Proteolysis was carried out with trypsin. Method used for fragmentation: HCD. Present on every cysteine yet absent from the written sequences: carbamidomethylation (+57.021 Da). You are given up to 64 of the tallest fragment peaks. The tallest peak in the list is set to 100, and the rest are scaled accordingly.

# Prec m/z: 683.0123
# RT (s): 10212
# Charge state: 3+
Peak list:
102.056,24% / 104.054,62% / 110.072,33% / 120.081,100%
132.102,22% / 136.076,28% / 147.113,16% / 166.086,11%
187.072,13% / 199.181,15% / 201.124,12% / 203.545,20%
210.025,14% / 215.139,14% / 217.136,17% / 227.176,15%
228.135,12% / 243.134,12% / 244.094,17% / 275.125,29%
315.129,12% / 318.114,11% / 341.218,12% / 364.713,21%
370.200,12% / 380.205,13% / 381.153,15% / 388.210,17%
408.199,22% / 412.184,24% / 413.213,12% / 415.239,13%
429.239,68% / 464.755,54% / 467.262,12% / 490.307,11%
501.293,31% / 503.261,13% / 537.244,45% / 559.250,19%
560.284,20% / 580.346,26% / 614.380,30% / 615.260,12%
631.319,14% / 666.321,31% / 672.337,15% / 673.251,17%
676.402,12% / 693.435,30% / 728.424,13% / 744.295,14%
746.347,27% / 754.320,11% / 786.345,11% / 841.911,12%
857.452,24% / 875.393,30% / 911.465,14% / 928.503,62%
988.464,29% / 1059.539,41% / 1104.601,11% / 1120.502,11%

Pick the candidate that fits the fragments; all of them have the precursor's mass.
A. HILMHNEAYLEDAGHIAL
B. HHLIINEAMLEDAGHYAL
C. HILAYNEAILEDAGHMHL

B = HHLIINEAMLEDAGHYAL. b and y ion matches: 2 for A, 18 for B and 1 for C.

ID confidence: good, 90%
What each peak is: b7²⁺ = 429.239, b8 = 928.503, Imm-M = 104.054, b8²⁺ = 464.755, b9 = 1059.539, Imm-H = 110.072, b4 = 501.293, b5 = 614.380, y8 = 875.393, b2 = 275.125, y9 = 988.464, Imm-Y = 136.076, y7 = 746.347, b7 = 857.452, Imm-E = 102.056, y1 = 132.102, b6²⁺ = 364.713, y5 = 560.284, b3 = 388.210, internal NE = 244.094, internal LI-CO = 199.181, internal DAGH = 381.153, internal LI = 227.176, y6 = 631.319, b8-NH3 = 911.465, internal LE-CO = 215.139, internal DA = 187.072, b6 = 728.424, y4 = 503.261, internal LE = 243.134, internal IIN = 341.218, internal IN = 228.135, internal NEA = 315.129, b3-H2O = 370.200